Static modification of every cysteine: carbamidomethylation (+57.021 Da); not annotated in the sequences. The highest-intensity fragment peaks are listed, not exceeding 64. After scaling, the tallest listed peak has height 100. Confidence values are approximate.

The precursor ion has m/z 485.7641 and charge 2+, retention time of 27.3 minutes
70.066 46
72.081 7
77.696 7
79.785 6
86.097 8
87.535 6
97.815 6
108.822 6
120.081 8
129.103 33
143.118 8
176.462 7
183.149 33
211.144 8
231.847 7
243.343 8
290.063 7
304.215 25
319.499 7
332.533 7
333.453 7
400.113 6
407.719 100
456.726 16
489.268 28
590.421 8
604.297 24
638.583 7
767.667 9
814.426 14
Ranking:
  GVPLDPSGTK, probable
Mods: none
Formula: C42H71N11O15
Monoisotopic mass: 969.5131 Da
Precursor mass error: +0.6 ppm
Share of listed intensity explained: 64%
Bond coverage: 3 of 9
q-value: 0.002
Protein match: Sll0359 protein (sll0359, P74426)
Neutral mass: 969.514 Da
Residues whose order the peaks leave open: G1-V2, P3-L4, P6-K10
Annotated peaks: 70.07 = immonium P, 72.08 = immonium V, 86.10 = immonium L/I, 129.10 = a2, 183.15 = PL-CO internal, 211.14 = PL internal, 407.72 = y8++, 489.27 = y5, 604.30 = y6, 814.43 = y8

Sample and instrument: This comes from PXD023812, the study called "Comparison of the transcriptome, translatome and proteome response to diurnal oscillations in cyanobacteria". The sample is from Synechocystis sp. PCC 6803 substr. GT-I. The study asks why oscillating transcription under day-night cycles does not translate into oscillating protein levels in cyanobacteria. Synechocystis sp. PCC 6803 was grown in a turbidostat photobioreactor under an artificial sinusoidal day-night light regime and sampled at five diurnal time points in duplicate. The runs are the shotgun proteomics layer of a transcriptome, translatome and proteome comparison. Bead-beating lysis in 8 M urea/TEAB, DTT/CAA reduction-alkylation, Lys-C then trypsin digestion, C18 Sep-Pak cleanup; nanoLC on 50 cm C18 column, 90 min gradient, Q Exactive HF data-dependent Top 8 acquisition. Recorded for this sample: strain: PCC 6803 substrain GT-I; material: cells; medium: BG-11; setting: turbidostat photobioreactor, artificial day-night light regime, 7% CO2. enzyme=trypsin. Fragmentation by HCD; spectra measured on Q Exactive HF.